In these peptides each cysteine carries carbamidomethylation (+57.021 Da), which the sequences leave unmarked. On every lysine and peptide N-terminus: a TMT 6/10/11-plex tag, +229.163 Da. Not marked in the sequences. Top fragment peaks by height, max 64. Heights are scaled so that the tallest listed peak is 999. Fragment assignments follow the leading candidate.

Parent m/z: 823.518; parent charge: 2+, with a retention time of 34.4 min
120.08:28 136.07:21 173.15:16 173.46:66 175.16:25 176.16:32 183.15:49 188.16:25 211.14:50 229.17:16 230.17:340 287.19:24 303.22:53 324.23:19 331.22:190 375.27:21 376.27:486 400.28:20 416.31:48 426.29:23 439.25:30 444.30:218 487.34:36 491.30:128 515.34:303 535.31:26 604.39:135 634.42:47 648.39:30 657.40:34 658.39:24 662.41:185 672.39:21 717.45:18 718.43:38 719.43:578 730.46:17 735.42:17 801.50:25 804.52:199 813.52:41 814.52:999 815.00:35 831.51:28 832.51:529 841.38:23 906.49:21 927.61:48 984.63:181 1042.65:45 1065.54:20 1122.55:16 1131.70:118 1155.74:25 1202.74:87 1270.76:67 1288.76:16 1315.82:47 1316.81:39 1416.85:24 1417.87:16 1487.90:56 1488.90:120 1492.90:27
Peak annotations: y1 at 376.27; y2 at 491.30; y3 at 604.39; y5 at 814.52; y6 at 927.61; y7 at 984.63; y8 at 1131.70; y9 at 1202.74; y10 at 1315.82; b1 at 331.22; b2 at 444.30; b3 at 515.34; b4 at 662.41; b5 at 719.43; b6 at 832.51; b8 at 1042.65; b9 at 1155.74; b10 at 1270.76; b2-H2O at 426.29; a1 at 303.22; a2 at 416.31; a3 at 487.34; a6 at 804.52; precursor-NH3 2+ at 815.00; int(IP-CO) at 183.15; int(IP) at 211.14; int(IPI) at 324.23; int(PIID) at 439.25; F immonium at 120.08; cleaved tag at 230.17
Best candidate: TLAFGIPIIDK [near certain, 99%]
Molecular formula: C73[13C]8H134N14[15N]2O19
Monoisotopic mass: 1645.0220 Da
Backbone bonds with an ion: 9 of 10
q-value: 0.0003
Observed mass: 1645.021 Da
Order not fixed by the main ion series: P7-I8

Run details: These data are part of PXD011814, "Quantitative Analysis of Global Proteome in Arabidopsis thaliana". The sample derives from Arabidopsis thaliana. Conditions of this sample: material: seedling. The protease here was trypsin. Data were collected with HCD fragmentation on Q Exactive.